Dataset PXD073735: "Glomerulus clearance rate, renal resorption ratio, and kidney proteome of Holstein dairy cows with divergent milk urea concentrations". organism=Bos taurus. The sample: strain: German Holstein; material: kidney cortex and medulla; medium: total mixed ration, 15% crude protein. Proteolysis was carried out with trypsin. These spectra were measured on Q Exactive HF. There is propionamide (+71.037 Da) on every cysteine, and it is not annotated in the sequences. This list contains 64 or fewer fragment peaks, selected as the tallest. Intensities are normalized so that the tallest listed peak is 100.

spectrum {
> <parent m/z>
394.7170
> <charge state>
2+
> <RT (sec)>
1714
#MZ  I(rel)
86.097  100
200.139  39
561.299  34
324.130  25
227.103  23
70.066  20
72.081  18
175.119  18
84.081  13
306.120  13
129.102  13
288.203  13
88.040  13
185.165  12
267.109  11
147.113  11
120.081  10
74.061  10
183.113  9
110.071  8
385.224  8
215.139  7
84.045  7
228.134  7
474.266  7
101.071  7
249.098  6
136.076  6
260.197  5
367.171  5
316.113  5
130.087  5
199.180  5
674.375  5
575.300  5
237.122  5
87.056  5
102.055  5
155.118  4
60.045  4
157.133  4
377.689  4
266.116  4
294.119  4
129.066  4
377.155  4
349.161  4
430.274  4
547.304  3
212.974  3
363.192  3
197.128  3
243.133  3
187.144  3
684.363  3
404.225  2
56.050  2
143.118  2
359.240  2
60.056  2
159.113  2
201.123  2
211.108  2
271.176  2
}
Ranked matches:
1) NLSGELR (confidence 95%)
PTMs: none
Calculated monoisotopic mass: 787.4188 Da
Precursor error: +0.8 ppm
Share of listed intensity explained: 41%
Organism: Bos taurus
Residues the ladder does not order: N1-L2, G4-E5
Identified fragments:
S immonium 60.05
E-H2O immonium 84.05
L/I immonium 86.10
a1 87.06
E immonium 102.06
y1 175.12
a2 200.14
b2-NH3 211.11
b2 228.13
y2-NH3 271.18
y2 288.20
y4 474.27
y5 561.30